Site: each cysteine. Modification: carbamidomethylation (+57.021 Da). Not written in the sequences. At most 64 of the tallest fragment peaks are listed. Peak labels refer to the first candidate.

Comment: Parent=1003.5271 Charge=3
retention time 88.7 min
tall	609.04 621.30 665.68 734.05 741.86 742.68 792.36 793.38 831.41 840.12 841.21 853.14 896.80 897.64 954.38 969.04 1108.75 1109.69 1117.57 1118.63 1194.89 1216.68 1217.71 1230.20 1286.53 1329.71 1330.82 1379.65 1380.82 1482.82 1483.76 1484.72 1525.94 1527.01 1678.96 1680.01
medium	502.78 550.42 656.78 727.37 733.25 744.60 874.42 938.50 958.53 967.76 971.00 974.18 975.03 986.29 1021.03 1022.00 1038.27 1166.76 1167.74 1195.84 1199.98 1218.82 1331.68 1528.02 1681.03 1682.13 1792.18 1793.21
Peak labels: y8 at 727.37 | y10 at 954.38 | y15 at 1482.82 | y15^2 at 741.86 | y17 at 1678.96 | y17^2 at 840.12 | y18 at 1792.18 | y22^2 at 1108.75 | y24^2 at 1194.89 | y25^2 at 1230.20 | y28^2 at 1379.65 | b5 at 550.42 | b6 at 621.30 | b26^3 at 874.42 | y18^2 or y27^3 at 896.80 | y15 iso1 at 1483.76 | y17 iso1 at 1680.01 | y18 iso1 at 1793.21
Proposed sequence: HIADLAGN(deam)PDLVLPVPAFNVINGGSHAGNK 0.65; or HIADLAGNPDLVLPVPAFN(deam)VINGGSHAGNK 0.10; or something else 0.25
Localization is not certain.
Neutral mass: 3007.559 Da

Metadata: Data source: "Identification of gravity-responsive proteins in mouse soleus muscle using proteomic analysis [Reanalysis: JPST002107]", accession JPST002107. Sample organism: Mus musculus. Sample details: strain: C57BL/6J; material: soleus muscle; treatment: hypergravity. The enzyme used for digestion was trypsin. Acquisition instrument: LTQ Orbitrap Elite. MS2 resolution: low (0.5 m/z tolerance).